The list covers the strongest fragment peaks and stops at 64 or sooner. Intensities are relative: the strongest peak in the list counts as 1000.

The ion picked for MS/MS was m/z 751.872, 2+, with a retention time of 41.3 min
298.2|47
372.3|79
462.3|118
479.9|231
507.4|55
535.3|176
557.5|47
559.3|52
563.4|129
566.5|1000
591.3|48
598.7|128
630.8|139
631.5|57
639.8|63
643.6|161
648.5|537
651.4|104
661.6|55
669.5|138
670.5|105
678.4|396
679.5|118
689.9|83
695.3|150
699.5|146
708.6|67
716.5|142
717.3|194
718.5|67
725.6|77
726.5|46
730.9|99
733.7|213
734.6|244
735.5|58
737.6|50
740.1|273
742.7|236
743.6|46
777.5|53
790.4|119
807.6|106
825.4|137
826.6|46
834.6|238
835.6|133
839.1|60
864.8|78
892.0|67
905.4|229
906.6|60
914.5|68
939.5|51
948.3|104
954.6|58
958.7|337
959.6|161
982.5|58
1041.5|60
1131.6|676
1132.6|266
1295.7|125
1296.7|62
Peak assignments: [(372.3, "b3"), (462.3, "y4"), (566.5, "y11^2"), (591.3, "y5"), (630.8, "y12^2"), (651.4, "b6-H2O"), (678.4, "y6"), (679.5, "y6 iso1"), (777.5, "y7"), (825.4, "b8"), (826.6, "b8 iso1"), (834.6, "y8"), (835.6, "y8 iso1"), (905.4, "y9"), (906.6, "y9 iso1"), (1041.5, "b10"), (1131.6, "y11"), (1132.6, "y11 iso1")]
Top candidate: ELEPEAGVSESISR
Assignment confidence: 0.99
Modified residues: none
Theoretical neutral mass: 1501.7260 Da
Bonds covered: 8 of 13
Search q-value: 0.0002
Source protein: SAM and SH3 domain-containing protein 1 (Sash1, P59808)
Protein's organism: Mus musculus
Precursor neutral mass: 1501.729 Da
Order taken from the database: E1-L2, P4-E5, S11-R14

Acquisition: The material is from Mus musculus. Recorded for this sample: run type: fraction series; material: brain; extract: whole proteome, in-gel tryptic digest; fraction: 3. Cleavage enzyme: trypsin. Mass spectrometer LTQ Orbitrap, fragmentation CID. Expect fragment mass errors of up to 0.5 m/z.